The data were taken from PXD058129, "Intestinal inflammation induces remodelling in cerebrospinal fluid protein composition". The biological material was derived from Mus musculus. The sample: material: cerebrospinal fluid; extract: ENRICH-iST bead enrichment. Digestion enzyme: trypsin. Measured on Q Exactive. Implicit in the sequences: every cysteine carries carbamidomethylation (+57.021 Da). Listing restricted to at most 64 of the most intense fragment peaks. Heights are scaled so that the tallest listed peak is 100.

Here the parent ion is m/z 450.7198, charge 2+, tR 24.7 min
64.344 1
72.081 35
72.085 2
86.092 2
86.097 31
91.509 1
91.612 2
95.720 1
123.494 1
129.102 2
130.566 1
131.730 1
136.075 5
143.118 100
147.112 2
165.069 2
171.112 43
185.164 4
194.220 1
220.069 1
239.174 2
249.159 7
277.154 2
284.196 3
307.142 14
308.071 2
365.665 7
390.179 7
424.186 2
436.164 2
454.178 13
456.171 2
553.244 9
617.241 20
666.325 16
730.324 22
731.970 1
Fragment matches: 147.112 [y1], 307.142 [y2], 454.178 [y3], 617.241 [y4], 730.324 [y5], 365.665 [y5^2], 171.112 [b2], 284.196 [b3], 129.102 [y1-H2O], 390.179 [y3-CH4SO], 436.164 [y3-H2O], 553.244 [y4-CH4SO], 666.325 [y5-CH4SO], 143.118 [a2], 249.159 [internal-LY-CO], 277.154 [internal-LY], 308.071 [internal-M(ox)C], 424.186 [internal-LYM(ox)], 72.081 [imm(V)], 86.097 [imm(L/I)], 136.075 [imm(Y)]
Top hit: AVLYM(ox)CK
Confidence: near certain
PTMs: oxidation on M5
Elemental formula: C39H65N9O11S2
Theoretical neutral mass: 899.4245 Da
Precursor mass error: +0.6 ppm
Matched intensity: 93%
Protein match: Prostaglandin-H2 D-isomerase (Ptgds, O09114)
Protein positions: 60-66
Residues the ladder does not order: A1-V2